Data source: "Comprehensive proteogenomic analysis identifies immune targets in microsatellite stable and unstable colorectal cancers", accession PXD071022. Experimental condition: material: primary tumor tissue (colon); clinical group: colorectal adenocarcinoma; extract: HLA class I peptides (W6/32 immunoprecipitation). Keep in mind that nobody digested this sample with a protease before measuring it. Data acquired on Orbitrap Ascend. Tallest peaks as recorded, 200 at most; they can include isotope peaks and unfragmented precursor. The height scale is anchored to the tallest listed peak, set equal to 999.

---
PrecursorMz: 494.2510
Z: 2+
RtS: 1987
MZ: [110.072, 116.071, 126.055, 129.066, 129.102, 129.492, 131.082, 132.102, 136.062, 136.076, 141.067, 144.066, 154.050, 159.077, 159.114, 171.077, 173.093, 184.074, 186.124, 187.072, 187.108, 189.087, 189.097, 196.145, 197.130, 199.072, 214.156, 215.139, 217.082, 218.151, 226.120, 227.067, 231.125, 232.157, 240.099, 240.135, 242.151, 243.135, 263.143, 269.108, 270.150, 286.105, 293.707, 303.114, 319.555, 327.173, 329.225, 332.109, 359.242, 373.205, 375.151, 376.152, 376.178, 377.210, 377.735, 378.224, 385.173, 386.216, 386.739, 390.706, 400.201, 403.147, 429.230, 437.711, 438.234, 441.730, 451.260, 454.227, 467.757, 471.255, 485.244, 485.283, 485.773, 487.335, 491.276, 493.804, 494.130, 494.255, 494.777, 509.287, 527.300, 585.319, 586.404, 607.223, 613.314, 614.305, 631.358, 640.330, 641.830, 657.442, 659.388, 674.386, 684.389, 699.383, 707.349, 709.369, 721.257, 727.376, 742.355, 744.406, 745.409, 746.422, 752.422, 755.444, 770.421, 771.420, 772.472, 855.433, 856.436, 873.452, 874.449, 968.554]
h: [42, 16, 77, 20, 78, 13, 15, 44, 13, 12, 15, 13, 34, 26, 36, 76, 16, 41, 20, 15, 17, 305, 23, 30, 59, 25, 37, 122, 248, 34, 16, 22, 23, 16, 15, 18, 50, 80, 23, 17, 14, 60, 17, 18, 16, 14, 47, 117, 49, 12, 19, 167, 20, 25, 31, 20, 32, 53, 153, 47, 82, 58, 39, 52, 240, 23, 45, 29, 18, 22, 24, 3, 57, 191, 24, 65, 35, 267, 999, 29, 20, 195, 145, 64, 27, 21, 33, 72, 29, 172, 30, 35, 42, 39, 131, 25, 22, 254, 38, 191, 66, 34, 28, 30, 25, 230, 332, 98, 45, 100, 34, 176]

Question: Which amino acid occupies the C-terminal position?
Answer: Residue: leucine or isoleucine (L/I).

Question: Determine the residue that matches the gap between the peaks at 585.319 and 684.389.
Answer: With a residue mass of 99.068, valine (V) matches the gap of 99.070.

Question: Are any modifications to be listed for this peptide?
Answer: No, none.

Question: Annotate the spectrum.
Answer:
imm H: 110.072
y1: 132.102
a2: 189.087
b2-18: 199.072
b2: 217.082
y2: 263.143
b3-18: 286.105
y7-18^2+: 377.210
b4-18: 385.173
y7^2+: 386.216
y3: 400.201
y8-18^2+: 441.730
internal-GKHM: 454.227
precursor-18^2+: 485.244
precursor^2+: 494.255
y5: 585.319
y6: 684.389
b7-18: 707.349
y7: 771.420

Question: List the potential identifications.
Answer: {"SESVGKHML": "99%"}
Another precursor seems to contribute: SEDAVKARL, 2+, precursor 494.78. Ions: b3 332.109, y3 359.242, b4 403.147, y4 487.335, y5 586.404, y6 657.442, y7 772.472